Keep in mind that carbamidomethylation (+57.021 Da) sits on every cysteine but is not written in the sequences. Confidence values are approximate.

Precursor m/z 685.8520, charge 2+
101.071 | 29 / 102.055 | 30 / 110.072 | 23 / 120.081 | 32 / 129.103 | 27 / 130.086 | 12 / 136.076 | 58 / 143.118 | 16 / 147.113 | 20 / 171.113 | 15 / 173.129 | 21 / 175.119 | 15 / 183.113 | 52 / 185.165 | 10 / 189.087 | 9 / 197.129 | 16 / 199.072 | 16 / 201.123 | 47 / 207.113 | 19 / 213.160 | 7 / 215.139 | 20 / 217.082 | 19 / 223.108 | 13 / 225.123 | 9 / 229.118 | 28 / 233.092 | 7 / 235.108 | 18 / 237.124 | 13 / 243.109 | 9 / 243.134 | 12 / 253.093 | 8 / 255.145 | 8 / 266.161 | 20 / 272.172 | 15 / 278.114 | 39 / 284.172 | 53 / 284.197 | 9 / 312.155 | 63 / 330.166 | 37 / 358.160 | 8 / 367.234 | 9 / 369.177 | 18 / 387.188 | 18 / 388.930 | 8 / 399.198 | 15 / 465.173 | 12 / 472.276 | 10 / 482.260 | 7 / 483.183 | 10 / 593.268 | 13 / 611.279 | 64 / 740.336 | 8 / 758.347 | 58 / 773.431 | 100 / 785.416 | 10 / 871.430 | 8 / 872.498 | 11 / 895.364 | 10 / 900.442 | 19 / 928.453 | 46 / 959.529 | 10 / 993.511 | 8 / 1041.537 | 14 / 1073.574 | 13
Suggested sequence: ITDLGIFPDDHK
Probability correct: 99%
Chemical formula: C62H95N15O20 | Theoretical neutral mass: 1369.6878 Da | Intensity explained: 43% | Backbone bonds with an ion: 9 of 11 | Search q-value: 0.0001 | Precursor neutral mass: 1369.689 Da | Residues the ladder does not order: I1-T2, P8-D9
Peak identities: imm(H) = 110.072, imm(F) = 120.081, y1-H2O = 129.103, y1-NH3 = 130.086, y1 = 147.113, b2-H2O = 197.129, b2 = 215.139, y2-H2O = 266.161, y2 = 284.172, int LGI = 284.197, b3-H2O = 312.155, b3 = 330.166, int TDLG = 387.188, y3 = 399.198, int PDDH = 465.173, b5-H2O = 482.260, y5-H2O = 593.268, y5 = 611.279, y6-H2O = 740.336, y6 = 758.347, y7 = 871.430, y8 = 928.453, y9 = 1041.537

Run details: The proteins had been digested by trypsin. Spectrometer: Q Exactive.